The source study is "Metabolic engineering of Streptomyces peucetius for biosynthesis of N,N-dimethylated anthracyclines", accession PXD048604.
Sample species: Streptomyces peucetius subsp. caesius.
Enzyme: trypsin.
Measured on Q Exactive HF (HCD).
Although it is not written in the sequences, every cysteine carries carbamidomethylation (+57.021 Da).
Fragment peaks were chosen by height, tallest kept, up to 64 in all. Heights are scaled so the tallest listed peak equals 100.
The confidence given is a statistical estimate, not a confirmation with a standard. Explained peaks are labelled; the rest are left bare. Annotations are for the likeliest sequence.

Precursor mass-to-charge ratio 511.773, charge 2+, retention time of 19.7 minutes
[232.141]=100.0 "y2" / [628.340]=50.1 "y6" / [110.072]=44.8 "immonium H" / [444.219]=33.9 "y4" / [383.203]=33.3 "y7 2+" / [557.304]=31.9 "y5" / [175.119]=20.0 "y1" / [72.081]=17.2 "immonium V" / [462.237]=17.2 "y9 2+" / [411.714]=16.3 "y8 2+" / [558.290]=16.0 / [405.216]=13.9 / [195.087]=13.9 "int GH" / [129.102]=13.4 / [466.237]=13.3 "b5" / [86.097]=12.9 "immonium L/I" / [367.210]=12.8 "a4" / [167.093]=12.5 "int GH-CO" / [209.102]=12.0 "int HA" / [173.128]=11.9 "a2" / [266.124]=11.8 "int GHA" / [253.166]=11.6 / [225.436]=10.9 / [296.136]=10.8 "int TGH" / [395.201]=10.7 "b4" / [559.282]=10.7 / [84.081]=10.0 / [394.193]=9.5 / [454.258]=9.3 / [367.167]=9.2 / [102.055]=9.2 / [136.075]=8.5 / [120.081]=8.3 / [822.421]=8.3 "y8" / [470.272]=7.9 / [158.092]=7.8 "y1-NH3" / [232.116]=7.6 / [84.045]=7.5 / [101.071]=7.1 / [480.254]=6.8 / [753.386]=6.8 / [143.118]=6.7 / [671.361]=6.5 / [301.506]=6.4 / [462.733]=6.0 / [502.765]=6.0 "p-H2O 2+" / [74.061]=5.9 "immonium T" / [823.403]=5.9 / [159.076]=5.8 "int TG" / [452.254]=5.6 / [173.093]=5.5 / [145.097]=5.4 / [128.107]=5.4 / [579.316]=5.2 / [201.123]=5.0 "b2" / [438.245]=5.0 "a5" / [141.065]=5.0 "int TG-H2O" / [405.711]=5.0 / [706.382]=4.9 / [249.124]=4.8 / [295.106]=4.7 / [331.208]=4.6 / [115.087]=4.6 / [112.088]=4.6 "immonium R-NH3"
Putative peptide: VTGHALPDGR [firm, 99%]
Modifications: none | Calculated monoisotopic mass: 1021.5305 Da | Explained intensity: 67% | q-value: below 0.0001 | Protein match: histidine kinase (OGH68_26245, A0ABY6IC89) | Location: 643-652 | Order not fixed by the main ion series: P7-D8